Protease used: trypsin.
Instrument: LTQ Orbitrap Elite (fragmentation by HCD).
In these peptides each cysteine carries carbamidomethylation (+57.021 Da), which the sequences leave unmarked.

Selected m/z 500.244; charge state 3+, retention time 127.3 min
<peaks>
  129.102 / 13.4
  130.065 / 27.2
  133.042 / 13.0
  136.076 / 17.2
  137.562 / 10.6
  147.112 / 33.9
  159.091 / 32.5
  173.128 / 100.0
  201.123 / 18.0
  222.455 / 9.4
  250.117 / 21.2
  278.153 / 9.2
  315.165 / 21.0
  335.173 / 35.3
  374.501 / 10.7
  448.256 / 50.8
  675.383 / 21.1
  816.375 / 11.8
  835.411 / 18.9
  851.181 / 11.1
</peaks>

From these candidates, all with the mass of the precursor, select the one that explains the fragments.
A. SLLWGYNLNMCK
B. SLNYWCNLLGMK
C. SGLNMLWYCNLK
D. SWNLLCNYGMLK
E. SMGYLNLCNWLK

Option: B; peptide: SLNYWCNLLGMK. In terms of matched b and y ions, the counts are 2 for A, 8 for B, 1 for C, 2 for D and 1 for E.

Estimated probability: 99%
Fragment matches: y(1) 147.11, y(2) 278.15, y(3) 335.17, y(4) 448.26, y(6) 675.38, y(7) 835.41, b(2) 201.12, b(3) 315.17, y(1)-18 129.10, a(2) 173.13, imm C(cam) 133.04, imm Y 136.08, imm W 159.09